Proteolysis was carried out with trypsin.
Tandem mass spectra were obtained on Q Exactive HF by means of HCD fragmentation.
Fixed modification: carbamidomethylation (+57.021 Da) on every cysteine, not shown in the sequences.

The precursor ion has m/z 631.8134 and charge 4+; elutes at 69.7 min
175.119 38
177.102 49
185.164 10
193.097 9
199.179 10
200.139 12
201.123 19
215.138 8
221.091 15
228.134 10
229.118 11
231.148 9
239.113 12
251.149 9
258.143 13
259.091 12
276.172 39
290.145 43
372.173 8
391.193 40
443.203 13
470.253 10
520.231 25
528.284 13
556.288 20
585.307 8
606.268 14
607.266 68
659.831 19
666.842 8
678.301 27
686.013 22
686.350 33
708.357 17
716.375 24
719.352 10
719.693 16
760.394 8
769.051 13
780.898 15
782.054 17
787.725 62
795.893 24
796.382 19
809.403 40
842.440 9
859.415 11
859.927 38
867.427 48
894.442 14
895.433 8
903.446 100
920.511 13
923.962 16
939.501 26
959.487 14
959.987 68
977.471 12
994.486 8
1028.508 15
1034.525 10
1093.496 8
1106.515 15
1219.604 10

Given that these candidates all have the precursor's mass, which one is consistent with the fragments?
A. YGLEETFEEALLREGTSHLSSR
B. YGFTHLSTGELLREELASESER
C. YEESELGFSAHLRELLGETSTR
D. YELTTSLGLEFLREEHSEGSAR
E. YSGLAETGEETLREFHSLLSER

The answer is B, YGFTHLSTGELLREELASESER.

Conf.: near certain, 99%
Ions assigned: 175.119 (y1+) | 391.193 (y3+) | 520.231 (y4+) | 607.266 (y5+) | 678.301 (y6+) | 659.831 (y11++) | 716.375 (y12++) | 780.898 (y13++) | 809.403 (y14++) | 859.927 (y15++) | 903.446 (y16++) | 959.987 (y17++) | 1028.508 (y18++) | 686.013 (y18+++) | 719.693 (y19+++) | 787.725 (y21+++) | 221.091 (b2+) | 606.268 (b5+) | 719.352 (b6+) | 1093.496 (b10+) | 867.427 (b15++) | 923.962 (b16++) | 959.487 (b17++) | 894.442 (y16-H2O++) | 994.486 (b18-NH3++) | 193.097 (a2+) | 201.123 (int. LS) | 239.113 (int. TH) | 251.149 (int. HL) | 259.091 (int. EE) | 372.173 (int. EEL) | 443.203 (int. GFTH) | 686.350 (y18+++ iso1)